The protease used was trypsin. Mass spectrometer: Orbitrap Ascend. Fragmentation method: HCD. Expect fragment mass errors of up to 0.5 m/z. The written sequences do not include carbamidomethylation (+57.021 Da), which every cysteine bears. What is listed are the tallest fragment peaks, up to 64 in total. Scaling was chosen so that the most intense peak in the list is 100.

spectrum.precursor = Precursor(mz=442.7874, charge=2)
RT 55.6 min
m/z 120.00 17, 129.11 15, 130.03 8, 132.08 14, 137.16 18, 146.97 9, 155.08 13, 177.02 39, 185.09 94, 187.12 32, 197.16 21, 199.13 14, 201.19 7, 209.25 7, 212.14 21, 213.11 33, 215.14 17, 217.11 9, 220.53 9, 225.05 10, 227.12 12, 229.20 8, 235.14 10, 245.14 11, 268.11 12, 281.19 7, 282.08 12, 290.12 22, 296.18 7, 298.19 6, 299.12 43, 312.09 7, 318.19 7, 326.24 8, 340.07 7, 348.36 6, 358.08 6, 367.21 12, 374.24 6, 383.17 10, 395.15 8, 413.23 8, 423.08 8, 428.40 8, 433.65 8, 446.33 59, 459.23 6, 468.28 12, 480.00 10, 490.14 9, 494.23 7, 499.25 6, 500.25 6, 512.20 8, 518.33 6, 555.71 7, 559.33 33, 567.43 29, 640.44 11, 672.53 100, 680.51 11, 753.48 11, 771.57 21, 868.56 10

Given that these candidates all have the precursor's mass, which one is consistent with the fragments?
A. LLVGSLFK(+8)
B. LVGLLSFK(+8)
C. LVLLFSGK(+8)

Option C.

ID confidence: very strong
Fragment matches: 155.08: y1 +K(+8) | 212.14: y2 +G | 299.12: y3 +S | 446.33: y4 +F | 559.33: y5 +L | 672.53: y6 +L | 771.57: y7 +V | 213.11: b2 +LV | 326.24: b3 +L | 137.16: y1-H2O | 281.19: y3-H2O | 282.08: y3-NH3 | 753.48: y7-H2O | 185.09: a2 | 298.19: a3 | 433.65: precursor-H2O²⁺ | 120.00: imm F